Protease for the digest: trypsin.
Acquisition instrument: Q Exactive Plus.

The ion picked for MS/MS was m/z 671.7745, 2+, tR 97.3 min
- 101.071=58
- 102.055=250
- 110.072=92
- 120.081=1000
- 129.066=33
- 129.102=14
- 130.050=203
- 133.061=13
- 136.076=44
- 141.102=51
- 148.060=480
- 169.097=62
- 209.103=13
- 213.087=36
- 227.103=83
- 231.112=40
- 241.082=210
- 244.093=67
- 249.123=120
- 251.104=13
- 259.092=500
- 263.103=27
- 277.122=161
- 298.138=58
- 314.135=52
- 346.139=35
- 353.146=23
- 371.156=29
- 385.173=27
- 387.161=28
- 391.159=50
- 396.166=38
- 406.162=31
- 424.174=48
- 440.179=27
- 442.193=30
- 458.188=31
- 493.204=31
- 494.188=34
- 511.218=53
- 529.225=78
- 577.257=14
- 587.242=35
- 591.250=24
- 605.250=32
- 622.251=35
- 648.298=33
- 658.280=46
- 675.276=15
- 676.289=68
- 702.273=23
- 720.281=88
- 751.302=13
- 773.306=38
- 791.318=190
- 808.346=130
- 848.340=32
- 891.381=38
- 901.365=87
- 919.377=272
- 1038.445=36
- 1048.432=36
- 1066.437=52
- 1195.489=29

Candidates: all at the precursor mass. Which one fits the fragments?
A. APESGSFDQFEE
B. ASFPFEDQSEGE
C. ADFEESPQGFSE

APESGSFDQFEE, option A.

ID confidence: 0.99
Peaks accounted for:
mz,ion
148.060,y1
424.174,y3
901.365,y7
169.097,b2
298.138,b3
385.173,b4
442.193,b5
529.225,b6
676.289,b7
791.318,b8
919.377,b9
1066.437,b10
1195.489,b11
130.050,y1-H2O
259.092,y2-H2O
406.162,y3-H2O
511.218,b6-H2O
658.280,b7-H2O
773.306,b8-H2O
1048.432,b10-H2O
141.102,a2
648.298,a7
891.381,a9
1038.445,a10
227.103,int PE
244.093,int DQ
263.103,int FD
314.135,int PES
371.156,int PESG
391.159,int FDQ
458.188,int PESGS
101.071,immonium Q
102.055,immonium E
120.081,immonium F